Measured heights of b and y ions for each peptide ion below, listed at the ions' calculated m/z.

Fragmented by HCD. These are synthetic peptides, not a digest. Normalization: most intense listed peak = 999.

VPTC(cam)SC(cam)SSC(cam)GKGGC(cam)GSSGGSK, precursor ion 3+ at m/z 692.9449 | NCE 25
147.113 ... 44 y1
197.128 ... 106 b2
234.145 ... 33 y2
298.176 ... 60 b3
348.188 ... 22 y4
435.220 ... 22 y5
458.207 ... 31 b4
491.225 ... 30 y11^2
519.735 ... 61 y12^2
545.239 ... 18 b5
579.273 ... 46 y7
599.751 ... 53 y13^2
641.255 ... 39 b12^2
643.267 ... 35 y14^2
669.765 ... 21 b13^2
686.783 ... 98 y15^2
766.798 ... 131 y16^2
792.302 ... 22 b7
796.325 ... 53 y9
810.314 ... 387 y17^2
853.347 ... 299 y10
879.333 ... 31 b8
890.329 ... 501 y18^2
940.853 ... 999 y19^2
965.861 ... 32 b20^2
989.380 ... 388 y20^2
1038.463 ... 30 y12
1039.364 ... 44 b9
1096.386 ... 61 b10
1224.481 ... 20 b11

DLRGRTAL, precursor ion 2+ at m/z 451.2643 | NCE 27
132.102 ... 21 y1
203.139 ... 9 y2
229.118 ... 9 b2
299.675 ... 11 b5^2
304.187 ... 2 y3
337.209 ... 57 y6^2
350.198 ... 13 b6^2
385.717 ... 18 b7^2
393.751 ... 999 y7^2
517.309 ... 30 y5

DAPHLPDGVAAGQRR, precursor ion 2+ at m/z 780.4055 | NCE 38
175.119 ... 452 y1
284.124 ... 113 b3
407.736 ... 152 y8^2
421.183 ... 999 b4
513.776 ... 104 y10^2
534.267 ... 281 b5
570.318 ... 166 y11^2
638.847 ... 59 y12^2
658.374 ... 260 y6
687.373 ... 230 y13^2
722.892 ... 390 y14^2
746.347 ... 57 b7
814.464 ... 491 y8
1026.544 ... 387 y10
1139.628 ... 77 y11

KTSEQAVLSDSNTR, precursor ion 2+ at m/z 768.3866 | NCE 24
175.119 ... 75 y1
230.150 ... 108 b2
446.225 ... 141 b4
446.230 ... 141 y8^2
477.242 ... 515 y4
574.283 ... 159 b5
592.269 ... 133 y5
645.320 ... 188 b6
679.301 ... 595 y6
704.339 ... 205 y13^2
744.389 ... 466 b7
792.385 ... 999 y7
857.473 ... 428 b8
891.453 ... 346 y8
944.505 ... 76 b9
962.490 ... 516 y9
1059.532 ... 476 b10
1090.549 ... 327 y10
1219.591 ... 165 y11
1306.623 ... 397 y12
1407.671 ... 433 y13

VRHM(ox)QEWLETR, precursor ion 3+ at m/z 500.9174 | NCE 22
175.119 ... 38 y1
256.177 ... 90 b2
259.650 ... 33 y4^2
270.639 ... 91 b4^2
276.167 ... 498 y2
334.668 ... 312 b5^2
352.690 ... 96 y5^2
393.236 ... 216 b3
399.190 ... 999 b6^2
405.209 ... 371 y3
481.241 ... 39 y7^2
492.229 ... 713 b7^2
518.293 ... 665 y4
540.271 ... 80 b4
548.771 ... 293 b8^2
554.758 ... 191 y8^2
613.293 ... 511 b9^2
623.288 ... 139 y9^2
663.817 ... 19 b10^2
668.330 ... 58 b5
701.338 ... 21 y10^2
704.373 ... 658 y5
797.372 ... 146 b6
833.415 ... 191 y6
961.474 ... 69 y7
983.452 ... 43 b7

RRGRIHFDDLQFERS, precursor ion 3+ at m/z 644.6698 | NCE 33
106.050 ... 80 y1
157.108 ... 59 b2^2
262.151 ... 298 y2
462.275 ... 89 b7^2
519.789 ... 999 b8^2
577.302 ... 493 b9^2
666.321 ... 77 y5
697.874 ... 110 b11^2
771.408 ... 110 b12^2
779.405 ... 485 y6
810.400 ... 109 y13^2
835.929 ... 181 b13^2
894.432 ... 432 y7
1009.458 ... 185 y8
1156.527 ... 112 y9

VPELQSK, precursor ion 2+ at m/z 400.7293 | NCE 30
147.113 ... 99 y1
197.128 ... 31 b2
234.145 ... 49 y2
351.195 ... 999 y6^2
362.203 ... 34 y3
475.287 ... 126 y4
604.330 ... 192 y5
701.383 ... 275 y6

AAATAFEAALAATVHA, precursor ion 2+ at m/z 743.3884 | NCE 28
143.081 ... 272 b2
214.119 ... 272 b3
315.166 ... 396 b4
386.203 ... 389 b5
498.267 ... 434 y5
533.272 ... 175 b6
569.304 ... 540 y6
662.314 ... 177 b7
682.388 ... 412 y7
733.352 ... 199 b8
753.425 ... 569 y8
804.389 ... 161 b9
824.462 ... 622 y9
917.473 ... 99 b10
953.505 ... 617 y10
1100.573 ... 999 y11
1171.611 ... 458 y12
1272.658 ... 158 y13

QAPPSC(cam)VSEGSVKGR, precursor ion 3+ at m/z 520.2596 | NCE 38
175.119 ... 137 y1
180.621 ... 16 y3^2
200.103 ... 157 b2
230.156 ... 45 y4^2
232.140 ... 214 y2
273.672 ... 43 y5^2
297.156 ... 63 b3
302.182 ... 170 y6^2
360.235 ... 310 y3
366.704 ... 32 y7^2
410.220 ... 128 y8^2
459.304 ... 172 y4
459.754 ... 71 y9^2
539.769 ... 168 y10^2
546.336 ... 165 y5
583.285 ... 289 y11^2
603.357 ... 723 y6
631.812 ... 623 y12^2
641.271 ... 20 b6
680.338 ... 940 y13^2
732.400 ... 336 y7
819.432 ... 999 y8
918.500 ... 273 y9
1078.531 ... 146 y10
1165.563 ... 216 y11
1262.616 ... 127 y12

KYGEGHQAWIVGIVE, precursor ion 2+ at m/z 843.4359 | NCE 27
148.060 ... 60 y1
247.129 ... 328 y2
292.166 ... 11 b2
349.187 ... 5 b3
360.213 ... 21 y3
417.234 ... 47 y4
436.206 ... 23 b8^2
478.230 ... 9 b4
516.303 ... 64 y5
529.246 ... 263 b9^2
585.788 ... 273 b10^2
629.387 ... 21 y6
635.322 ... 235 b11^2
663.833 ... 999 b12^2
669.346 ... 21 y12^2
672.310 ... 39 b6
697.857 ... 17 y13^2
720.375 ... 745 b13^2
769.909 ... 223 b14^2
800.369 ... 37 b7
815.466 ... 13 y7
871.406 ... 57 b8
1057.485 ... 82 b9
1170.569 ... 116 b10
1208.642 ... 5 y11
1269.637 ... 102 b11
1326.659 ... 55 b12
1439.743 ... 31 b13